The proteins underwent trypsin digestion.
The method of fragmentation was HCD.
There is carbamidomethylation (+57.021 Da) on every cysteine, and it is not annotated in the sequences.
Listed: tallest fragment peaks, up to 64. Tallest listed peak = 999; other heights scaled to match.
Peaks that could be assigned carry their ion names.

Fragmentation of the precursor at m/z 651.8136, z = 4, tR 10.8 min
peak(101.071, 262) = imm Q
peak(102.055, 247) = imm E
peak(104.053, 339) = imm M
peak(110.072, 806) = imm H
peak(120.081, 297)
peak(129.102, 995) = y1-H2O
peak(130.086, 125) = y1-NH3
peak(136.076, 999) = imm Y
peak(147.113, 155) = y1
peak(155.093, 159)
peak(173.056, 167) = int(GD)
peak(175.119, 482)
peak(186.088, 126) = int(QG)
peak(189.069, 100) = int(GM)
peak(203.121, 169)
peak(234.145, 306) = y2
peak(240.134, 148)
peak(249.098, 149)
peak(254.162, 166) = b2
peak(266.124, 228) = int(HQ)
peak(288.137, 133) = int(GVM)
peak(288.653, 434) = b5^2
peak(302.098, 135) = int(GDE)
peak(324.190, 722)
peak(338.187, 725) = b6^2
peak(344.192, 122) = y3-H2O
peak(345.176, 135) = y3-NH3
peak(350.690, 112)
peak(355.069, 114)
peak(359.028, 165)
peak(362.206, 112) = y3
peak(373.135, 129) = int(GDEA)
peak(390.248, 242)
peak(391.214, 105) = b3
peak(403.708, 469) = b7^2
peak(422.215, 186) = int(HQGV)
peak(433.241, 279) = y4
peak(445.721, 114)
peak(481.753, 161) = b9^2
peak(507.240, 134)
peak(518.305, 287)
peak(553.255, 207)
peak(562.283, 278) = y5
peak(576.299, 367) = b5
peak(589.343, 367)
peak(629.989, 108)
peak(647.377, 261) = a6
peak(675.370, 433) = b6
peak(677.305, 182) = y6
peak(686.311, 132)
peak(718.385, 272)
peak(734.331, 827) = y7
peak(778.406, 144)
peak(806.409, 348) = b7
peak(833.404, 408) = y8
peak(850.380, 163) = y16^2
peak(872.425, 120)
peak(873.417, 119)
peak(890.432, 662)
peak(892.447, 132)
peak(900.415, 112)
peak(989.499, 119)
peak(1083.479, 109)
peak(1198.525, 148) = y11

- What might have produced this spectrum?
  PRHQGVMVGMGQKDSYVGDEAQSK
How sure: 99%

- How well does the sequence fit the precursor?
  Error +1.2 ppm vs. calculated m/z 651.8128.

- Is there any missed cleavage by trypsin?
  Yes, 2: after R2 and K13.